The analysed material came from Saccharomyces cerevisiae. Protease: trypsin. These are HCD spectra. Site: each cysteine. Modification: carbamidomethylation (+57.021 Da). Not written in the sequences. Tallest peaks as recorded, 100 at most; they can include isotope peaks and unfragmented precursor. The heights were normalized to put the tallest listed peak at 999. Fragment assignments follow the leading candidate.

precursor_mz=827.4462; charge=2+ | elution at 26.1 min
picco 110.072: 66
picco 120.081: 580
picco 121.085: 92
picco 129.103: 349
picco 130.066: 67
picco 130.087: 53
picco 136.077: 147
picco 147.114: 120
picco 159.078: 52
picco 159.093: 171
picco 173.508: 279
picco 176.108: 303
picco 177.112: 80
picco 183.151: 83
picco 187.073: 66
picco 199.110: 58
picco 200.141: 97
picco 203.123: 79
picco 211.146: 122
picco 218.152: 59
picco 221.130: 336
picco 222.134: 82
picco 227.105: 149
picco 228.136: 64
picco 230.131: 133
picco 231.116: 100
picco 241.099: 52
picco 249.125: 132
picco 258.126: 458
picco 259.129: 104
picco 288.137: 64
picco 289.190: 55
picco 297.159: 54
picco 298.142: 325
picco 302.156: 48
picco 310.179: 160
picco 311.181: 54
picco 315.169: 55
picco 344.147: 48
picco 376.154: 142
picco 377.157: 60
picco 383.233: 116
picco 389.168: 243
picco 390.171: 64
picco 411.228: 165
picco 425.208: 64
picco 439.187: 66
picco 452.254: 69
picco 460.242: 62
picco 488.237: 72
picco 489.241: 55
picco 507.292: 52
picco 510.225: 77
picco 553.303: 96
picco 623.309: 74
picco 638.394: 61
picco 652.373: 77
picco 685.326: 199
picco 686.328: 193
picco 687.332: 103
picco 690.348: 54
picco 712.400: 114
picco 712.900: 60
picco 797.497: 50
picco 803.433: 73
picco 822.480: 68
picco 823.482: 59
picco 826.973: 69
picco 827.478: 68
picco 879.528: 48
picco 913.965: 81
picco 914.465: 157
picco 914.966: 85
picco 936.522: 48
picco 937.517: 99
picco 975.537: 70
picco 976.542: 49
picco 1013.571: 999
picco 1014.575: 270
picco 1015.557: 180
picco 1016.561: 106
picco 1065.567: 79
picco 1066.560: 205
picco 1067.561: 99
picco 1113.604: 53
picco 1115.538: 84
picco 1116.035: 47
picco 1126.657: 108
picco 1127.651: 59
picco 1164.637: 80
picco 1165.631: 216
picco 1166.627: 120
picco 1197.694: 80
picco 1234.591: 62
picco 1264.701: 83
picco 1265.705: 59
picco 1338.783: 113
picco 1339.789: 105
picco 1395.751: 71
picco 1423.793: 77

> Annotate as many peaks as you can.
690.35 y6, 803.43 y7 +L, 1013.57 y9 +PI, 507.29 y9(2+), 1126.66 y10 +L, 1197.69 y11 +A, 1423.79 y13 +PE, 712.40 y13(2+), 439.19 b4-18, 510.23 b5-18, 623.31 b6-18, 712.90 y13(2+) iso1, 1014.58 y9 iso1, 1127.65 y10 iso1

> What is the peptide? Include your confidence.
ETPEALPILLEDASR
How sure: secure, 99%

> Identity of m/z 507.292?
The peak at m/z 507.292 comes from y9(2+), that is, the last 9 residues (PILLEDASR), charge 2+.